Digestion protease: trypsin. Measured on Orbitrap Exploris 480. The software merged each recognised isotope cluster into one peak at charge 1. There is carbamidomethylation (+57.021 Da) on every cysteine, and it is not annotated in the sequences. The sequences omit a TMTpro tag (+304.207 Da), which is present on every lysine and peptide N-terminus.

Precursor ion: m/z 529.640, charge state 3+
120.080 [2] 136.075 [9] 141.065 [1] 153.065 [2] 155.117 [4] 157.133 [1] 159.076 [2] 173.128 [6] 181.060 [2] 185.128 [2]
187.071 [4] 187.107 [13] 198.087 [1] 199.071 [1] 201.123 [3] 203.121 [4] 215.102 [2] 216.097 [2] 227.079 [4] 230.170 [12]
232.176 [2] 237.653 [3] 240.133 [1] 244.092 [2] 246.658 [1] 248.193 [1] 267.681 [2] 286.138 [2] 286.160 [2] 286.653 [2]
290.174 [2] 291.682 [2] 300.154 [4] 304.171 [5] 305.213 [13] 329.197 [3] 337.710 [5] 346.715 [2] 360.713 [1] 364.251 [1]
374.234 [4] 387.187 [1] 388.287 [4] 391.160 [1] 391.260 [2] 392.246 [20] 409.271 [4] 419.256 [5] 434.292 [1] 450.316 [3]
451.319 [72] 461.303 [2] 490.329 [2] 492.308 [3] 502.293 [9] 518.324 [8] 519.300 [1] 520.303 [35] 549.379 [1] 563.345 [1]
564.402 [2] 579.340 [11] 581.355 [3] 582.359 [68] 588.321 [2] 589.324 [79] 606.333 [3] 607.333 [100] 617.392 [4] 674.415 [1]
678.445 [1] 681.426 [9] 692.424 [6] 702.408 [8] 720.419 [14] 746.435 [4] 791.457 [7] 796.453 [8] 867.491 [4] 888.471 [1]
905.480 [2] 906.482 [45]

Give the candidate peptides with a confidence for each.
SQSIADVMK [99%]

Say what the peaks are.
  607.333 b3
  589.324 b3-H2O
  451.319 y1
  582.359 y2
  906.482 b6
  520.303 b2
  392.246 b1
  720.419 b4
  187.107 int(DV-CO)
  305.213 tag ion
  579.340 a3
  681.426 y3
  502.293 b2-H2O
  702.408 b4-H2O
  796.453 y4
  791.457 b5
  692.424 a4
  173.128 int(SI-CO)
  187.071 int(AD)
  300.154 int(IAD)
  867.491 y5
  492.308 a2
  201.123 int(SI)
  215.102 int(DV)
  159.076 int(AD-CO)
  216.097 int(QS)
  291.682 y2++
  185.128 int(IA)
  286.138 int(ADV)
  157.133 int(IA-CO)
  198.087 int(QS-H2O)
  387.187 int(SIAD)
  888.471 b6-H2O
  364.251 a1
  434.292 y1-NH3

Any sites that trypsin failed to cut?
No, none.

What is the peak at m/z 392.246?
The ion at m/z 392.246 is b1, corresponding to the first residue (S), charge 1+.

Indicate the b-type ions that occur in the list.
b1, b2, b3, b4, b5 and b6.